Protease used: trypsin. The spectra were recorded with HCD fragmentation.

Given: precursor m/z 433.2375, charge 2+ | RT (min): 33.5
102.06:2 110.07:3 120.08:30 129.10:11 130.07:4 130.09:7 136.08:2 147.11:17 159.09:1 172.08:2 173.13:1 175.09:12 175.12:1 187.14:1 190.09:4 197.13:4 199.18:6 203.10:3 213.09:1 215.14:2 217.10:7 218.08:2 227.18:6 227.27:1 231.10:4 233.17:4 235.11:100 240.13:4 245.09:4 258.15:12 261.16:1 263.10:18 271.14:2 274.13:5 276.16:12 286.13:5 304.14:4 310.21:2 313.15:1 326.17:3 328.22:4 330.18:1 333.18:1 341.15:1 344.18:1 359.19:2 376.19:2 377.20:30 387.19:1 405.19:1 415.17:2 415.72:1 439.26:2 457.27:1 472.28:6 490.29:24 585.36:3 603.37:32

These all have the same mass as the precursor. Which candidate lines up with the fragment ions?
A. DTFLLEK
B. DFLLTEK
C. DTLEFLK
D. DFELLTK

The answer is B. Matched b and y ions: 2 for A, 7 for B, 1 for C and 3 for D.

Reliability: near certain, 99%
Annotation:
235.11: a2
603.37: y5
120.08: imm(F)
377.20: y3
490.29: y4
263.10: b2
147.11: y1
276.16: y2
258.15: y2-H2O
129.10: y1-H2O
130.09: y1-NH3
199.18: int LL-CO
227.18: int LL
472.28: y4-H2O
197.13: int LT-H2O
231.10: int TE
233.17: int FL-CO
328.22: int LLT
245.09: b2-H2O
585.36: y5-H2O
203.10: int TE-CO
326.17: int LTE-H2O
359.19: y3-H2O
310.21: int LLT-H2O
215.14: int LT
102.06: imm(E)
376.19: b3
187.14: int LT-CO
213.09: int TE-H2O
261.16: int FL
457.27: int LLTE
344.18: int LTE